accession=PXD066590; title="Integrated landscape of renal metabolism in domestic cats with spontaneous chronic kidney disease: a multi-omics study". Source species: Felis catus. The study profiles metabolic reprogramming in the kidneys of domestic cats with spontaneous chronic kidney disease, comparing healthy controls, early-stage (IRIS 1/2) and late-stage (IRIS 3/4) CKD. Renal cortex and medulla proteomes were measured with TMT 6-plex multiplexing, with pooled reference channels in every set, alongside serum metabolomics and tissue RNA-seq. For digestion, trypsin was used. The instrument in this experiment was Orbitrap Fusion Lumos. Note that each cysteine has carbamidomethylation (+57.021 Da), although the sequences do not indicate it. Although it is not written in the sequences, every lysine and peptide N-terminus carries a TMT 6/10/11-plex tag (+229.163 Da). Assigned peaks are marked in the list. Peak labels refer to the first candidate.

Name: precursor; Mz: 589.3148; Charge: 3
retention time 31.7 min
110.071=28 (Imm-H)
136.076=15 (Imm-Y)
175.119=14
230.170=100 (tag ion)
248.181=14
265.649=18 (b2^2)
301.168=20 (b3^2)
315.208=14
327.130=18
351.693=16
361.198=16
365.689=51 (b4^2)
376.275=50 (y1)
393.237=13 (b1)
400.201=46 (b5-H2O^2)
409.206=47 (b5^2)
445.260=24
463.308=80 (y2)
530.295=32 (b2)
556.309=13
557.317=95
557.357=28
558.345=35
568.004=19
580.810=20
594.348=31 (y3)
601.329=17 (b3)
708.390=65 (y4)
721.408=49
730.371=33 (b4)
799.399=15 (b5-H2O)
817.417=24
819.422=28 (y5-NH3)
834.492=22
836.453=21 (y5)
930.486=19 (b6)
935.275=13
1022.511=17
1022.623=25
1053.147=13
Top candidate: YHAESLQNMSK, 99%
Formula: C71[13C]8H126N18[15N]2O23S | Calculated monoisotopic mass: 1764.9234 Da | Precursor mass error: -0.5 ppm | Explained intensity: 60% | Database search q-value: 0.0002 | Organism: Felis catus | Precursor neutral mass: 1764.923 Da | Residues whose order the peaks leave open: none